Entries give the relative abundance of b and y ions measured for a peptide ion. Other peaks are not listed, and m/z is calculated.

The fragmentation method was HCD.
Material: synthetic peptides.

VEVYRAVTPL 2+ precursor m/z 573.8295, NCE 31
229.1183	240	b2
229.1547	999	y2
328.1867	30	b3
330.2024	130	y3
359.6978	10	b6++
459.7558	10	b8++
647.3511	30	b5
656.4090	20	y6
718.3882	30	b6
817.4567	140	b7
819.4723	100	y7
918.5043	599	b8
1047.5834	40	y9

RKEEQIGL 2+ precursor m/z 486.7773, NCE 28
132.1019	166	y1
189.1234	583	y2
272.1479	42	b4++
285.2033	42	b2
302.2074	208	y3
336.1772	229	b5++
392.7192	916	b6++
414.2459	125	b3
421.2299	312	b7++
543.2885	187	b4
671.3471	999	b5
784.4312	583	b6
841.4526	229	b7

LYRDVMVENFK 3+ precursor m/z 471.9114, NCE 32
147.1128	210	y1
217.1315	170	b3++
274.6450	240	b4++
277.1547	20	b2
294.1812	300	y2
318.6712	30	y5++
324.1792	40	b5++
408.2242	360	y3
433.2558	40	b3
537.2667	669	y4
548.2827	719	b4
560.7764	10	b9++
569.2897	180	y9++
636.3351	999	y5
647.3511	899	b5
650.8214	609	y10++
767.3756	240	y6
778.3916	619	b6
866.4440	30	y7
877.4600	50	b7
981.4710	10	y8

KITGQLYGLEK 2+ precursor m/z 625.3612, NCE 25
147.1128	130	y1
242.1863	160	b2
276.1554	90	y2
343.2340	60	b3
389.2395	10	y3
446.2609	120	y4
528.3140	20	b5
561.3137	30	y10++
609.3243	100	y5
641.3981	40	b6
722.4083	70	y6
804.4614	50	b7
850.4669	30	y7
861.4828	50	b8
907.4883	170	y8
974.5670	90	b9
1008.5360	999	y9
1103.6095	140	b10
1121.6201	350	y10

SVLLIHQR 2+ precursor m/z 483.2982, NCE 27
175.1190	80	y1
187.1077	579	b2
277.1639	110	y4++
300.1918	639	b3
303.1775	170	y2
333.7059	220	y5++
390.2480	999	y6++
413.2758	250	b4
439.7822	70	y7++
440.2365	689	y3
526.3599	30	b5
553.3205	909	y4
663.4188	40	b6
666.4045	739	y5
779.4886	749	y6
791.4774	20	b7